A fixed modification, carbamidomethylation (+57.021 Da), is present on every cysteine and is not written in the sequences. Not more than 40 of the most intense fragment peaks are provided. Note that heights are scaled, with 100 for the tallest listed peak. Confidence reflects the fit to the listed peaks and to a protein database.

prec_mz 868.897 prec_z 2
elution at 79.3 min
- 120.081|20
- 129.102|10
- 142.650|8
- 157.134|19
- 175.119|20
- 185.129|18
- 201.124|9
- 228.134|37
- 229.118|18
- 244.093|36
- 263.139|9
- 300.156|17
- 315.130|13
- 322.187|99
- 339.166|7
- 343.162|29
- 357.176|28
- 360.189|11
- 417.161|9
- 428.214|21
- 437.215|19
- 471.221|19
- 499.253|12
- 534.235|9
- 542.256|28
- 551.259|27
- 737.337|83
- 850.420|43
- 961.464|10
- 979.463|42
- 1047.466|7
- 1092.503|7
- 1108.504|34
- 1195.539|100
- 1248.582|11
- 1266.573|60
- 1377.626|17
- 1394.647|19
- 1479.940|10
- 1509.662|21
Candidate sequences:
1. (carb)-ALDQASEEIWNDFR, 99%
Calculated monoisotopic mass: 1735.7802 Da
Intensity explained: 81%
Bonds covered: 12 of 13
Species: Homo sapiens
Neutral mass: 1735.779 Da
Residues whose order the peaks leave open: A1-L2
Interpreted peaks:
120.08  immonium F
175.12  y1
201.12  int. LD-CO
228.13  b2
229.12  int. LD
244.09  int. DQ
315.13  int. DQA
322.19  y2
343.16  b3
357.18  int. LDQ
417.16  int. ASEE
428.21  int. LDQA
437.22  y3
471.22  b4
534.24  y4-NH3
542.26  b5
551.26  y4
737.34  y5
850.42  y6
979.46  y7
1108.50  y8
1195.54  y9
1266.57  y10
1509.66  y12

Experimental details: Organism(s): Homo sapiens. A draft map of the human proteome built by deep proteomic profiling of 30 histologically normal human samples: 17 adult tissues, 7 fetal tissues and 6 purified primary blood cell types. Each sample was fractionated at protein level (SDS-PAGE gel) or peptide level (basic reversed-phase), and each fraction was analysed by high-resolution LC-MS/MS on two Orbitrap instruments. Recorded for this sample: clinical group: histologically normal; time: adult; material: monocytes; extract: basic reversed-phase peptide fractionation; method: basic reversed-phase fractionation, LTQ Orbitrap Elite; fraction: 16. Digestion was done with trypsin. Fragmentation was carried out by HCD.